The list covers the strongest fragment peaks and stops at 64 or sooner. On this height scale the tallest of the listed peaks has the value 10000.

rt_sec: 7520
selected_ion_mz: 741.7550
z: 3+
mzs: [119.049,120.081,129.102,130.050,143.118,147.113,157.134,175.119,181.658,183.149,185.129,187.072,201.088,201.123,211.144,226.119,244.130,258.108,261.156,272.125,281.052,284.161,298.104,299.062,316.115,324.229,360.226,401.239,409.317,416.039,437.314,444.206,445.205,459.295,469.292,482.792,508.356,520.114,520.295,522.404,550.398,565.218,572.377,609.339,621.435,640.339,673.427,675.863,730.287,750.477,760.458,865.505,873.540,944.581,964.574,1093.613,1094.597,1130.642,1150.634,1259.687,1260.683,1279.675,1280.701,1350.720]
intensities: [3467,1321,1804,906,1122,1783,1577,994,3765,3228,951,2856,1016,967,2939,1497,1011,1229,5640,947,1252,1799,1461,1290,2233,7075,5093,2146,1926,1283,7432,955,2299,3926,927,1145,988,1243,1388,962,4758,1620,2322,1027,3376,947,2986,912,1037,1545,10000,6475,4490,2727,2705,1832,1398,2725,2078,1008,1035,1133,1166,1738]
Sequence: PLLIIAEDVEGEALSTLVVNK
Chance of being right: 99%
Modified residues: none | Calculated monoisotopic mass: 2222.2410 Da | Mass error: +1.0 ppm | Backbone bonds with an ion: 19 of 20 | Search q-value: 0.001 | Protein match: Chaperonin GroEL 2 (groEL2, P9WPE7) | Position in protein: 244-264 | Species: Mycobacterium tuberculosis | Neutral mass: 2222.243 Da | Residues whose order the peaks leave open: P1-L2
Peak labels:
y1-H2O	129.102
y1	147.113
int IA-CO	157.134
a2	183.149
int IA	185.129
int EG	187.072
int AE	201.088
int LS	201.123
b2	211.144
y2-NH3	244.130
int GEA	258.108
y2	261.156
int AED-H2O	298.104
int AED	316.115
b3	324.229
y3	360.226
int STLV	401.239
a4	409.317
b4	437.314
y4	459.295
a5	522.404
b5	550.398
y5	572.377
b6	621.435
y6	673.427
b7	750.477
y7	760.458
b8	865.505
y8	873.540
y9	944.581
b9	964.574
b10	1093.613
y11	1130.642
b11	1150.634
y12	1259.687
y12 13C	1260.683
b12	1279.675
b13	1350.720

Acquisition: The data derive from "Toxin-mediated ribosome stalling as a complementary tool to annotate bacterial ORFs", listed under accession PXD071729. The sample was taken from Mycobacterium tuberculosis H37Rv. Proteins were subjected to digestion with trypsin. The instrument was Orbitrap Eclipse.